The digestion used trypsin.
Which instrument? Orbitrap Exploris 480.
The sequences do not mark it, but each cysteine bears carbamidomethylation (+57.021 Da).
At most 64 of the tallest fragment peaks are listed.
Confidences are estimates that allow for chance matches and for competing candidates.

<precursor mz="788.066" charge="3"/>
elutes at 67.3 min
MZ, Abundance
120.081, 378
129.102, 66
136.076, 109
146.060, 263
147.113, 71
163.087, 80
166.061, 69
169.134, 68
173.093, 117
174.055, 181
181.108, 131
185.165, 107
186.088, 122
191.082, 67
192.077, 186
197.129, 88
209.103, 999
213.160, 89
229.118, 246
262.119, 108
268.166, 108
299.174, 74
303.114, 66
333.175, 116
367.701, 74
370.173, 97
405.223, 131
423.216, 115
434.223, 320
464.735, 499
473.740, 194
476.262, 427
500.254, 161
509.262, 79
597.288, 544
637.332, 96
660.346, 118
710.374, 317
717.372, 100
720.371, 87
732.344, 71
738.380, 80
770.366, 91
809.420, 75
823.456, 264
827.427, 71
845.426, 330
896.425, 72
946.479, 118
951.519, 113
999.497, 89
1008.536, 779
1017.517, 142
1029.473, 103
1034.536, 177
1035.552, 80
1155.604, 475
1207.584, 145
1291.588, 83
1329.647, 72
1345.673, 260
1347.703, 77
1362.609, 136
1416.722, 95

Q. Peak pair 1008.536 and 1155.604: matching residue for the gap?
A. The match is phenylalanine (F): gap 147.068, residue mass 147.068.

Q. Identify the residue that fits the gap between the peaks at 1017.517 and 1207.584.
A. Gap 190.067: tryptophan (W) with oxidation to kynurenine, residue mass 190.074.

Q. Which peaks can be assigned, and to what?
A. y1 at 147.113; y3 at 333.175; y4 at 434.223; y5 at 597.288; y6 at 710.374; y7 at 823.456; y8 at 951.519; y9 at 1008.536; y10 at 1155.604; y11 at 1345.673; y12 at 1416.722; b2 at 209.103; b4 at 405.223; b5 at 476.262; b7 at 660.346; b8 at 717.372; b9 at 845.426; b9++ at 423.216; b10 at 946.479; b10++ at 473.740; b11 at 1017.517; b11++ at 509.262; b12 at 1207.584; b15++ at 770.366; y1-H2O at 129.102; b9-H2O at 827.427; b10-H2O++ at 464.735; b11-H2O at 999.497; b11-H2O++ at 500.254; a2 at 181.108; int(PV-CO) at 169.134; int(TA) at 173.093; int(GQ) at 186.088; int(PV) at 197.129; int(AW[Trp->Kynurenin]) at 262.119; int(PVA) at 268.166; int(GQL) at 299.174; int(PSGQ) at 370.173; F immonium at 120.081; Y immonium at 136.076

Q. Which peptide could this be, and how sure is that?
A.
  AHPVAPSGQTAW[Trp->Kynurenin]FGQLIYTADK, good